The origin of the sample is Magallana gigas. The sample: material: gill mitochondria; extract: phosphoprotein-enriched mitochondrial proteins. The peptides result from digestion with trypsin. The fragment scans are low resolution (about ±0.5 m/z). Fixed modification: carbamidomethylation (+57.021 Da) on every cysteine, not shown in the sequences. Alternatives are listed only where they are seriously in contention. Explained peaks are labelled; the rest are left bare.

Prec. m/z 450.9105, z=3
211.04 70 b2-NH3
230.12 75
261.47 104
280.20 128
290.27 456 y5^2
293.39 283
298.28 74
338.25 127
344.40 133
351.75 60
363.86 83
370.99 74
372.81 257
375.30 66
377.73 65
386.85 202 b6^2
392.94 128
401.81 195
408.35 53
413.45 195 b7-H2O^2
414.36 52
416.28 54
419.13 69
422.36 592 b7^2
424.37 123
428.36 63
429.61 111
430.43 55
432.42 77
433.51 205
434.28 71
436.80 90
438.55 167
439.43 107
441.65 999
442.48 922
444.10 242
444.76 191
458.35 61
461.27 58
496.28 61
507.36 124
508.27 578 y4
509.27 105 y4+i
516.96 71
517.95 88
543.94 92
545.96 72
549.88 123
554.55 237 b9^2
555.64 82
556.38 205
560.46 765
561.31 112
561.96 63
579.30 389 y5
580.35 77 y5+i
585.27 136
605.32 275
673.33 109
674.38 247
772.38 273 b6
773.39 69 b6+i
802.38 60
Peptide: VKDICRAYTPK - more likely than not